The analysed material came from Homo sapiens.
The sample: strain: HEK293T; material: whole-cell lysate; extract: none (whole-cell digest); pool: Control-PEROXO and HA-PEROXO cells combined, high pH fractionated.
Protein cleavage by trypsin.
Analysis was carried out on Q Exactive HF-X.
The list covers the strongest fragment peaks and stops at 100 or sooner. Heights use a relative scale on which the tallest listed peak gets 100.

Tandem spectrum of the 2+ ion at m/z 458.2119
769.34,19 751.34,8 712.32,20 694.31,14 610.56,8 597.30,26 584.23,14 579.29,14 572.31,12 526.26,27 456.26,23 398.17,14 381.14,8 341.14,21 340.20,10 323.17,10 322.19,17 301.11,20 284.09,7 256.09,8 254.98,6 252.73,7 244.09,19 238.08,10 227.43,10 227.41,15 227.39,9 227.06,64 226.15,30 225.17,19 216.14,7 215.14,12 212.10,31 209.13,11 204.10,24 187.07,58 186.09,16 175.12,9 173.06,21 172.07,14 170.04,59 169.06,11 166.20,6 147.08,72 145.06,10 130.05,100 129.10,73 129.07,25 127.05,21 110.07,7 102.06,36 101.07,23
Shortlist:
#1 KPNEGADGQ | 0.99
Mods: none
Formula: C36H58N12O16
Precursor error: -0.1 ppm
Backbone bonds with an ion: 6 of 8
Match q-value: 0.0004
Precursor neutral mass: 914.409 Da
Peak annotations:
mz,ion
101.07,imm. Q
102.06,imm. E
129.07,y1-H2O
130.05,y1-NH3
145.06,int. DG-CO
147.08,y1
173.06,int. DG
186.09,y2-H2O
187.07,y2-NH3
204.10,y2
209.13,b2-NH3
212.10,int. PN
226.15,b2
244.09,int. NE
301.11,y3-H2O
322.19,b3-H2O
323.17,b3-NH3
340.20,b3
341.14,int. PNE
398.17,int. PNEG
526.26,b5
579.29,b6-H2O
584.23,int. PNEGAD
597.30,b6
694.31,b7-H2O
712.32,b7
751.34,b8-H2O
769.34,b8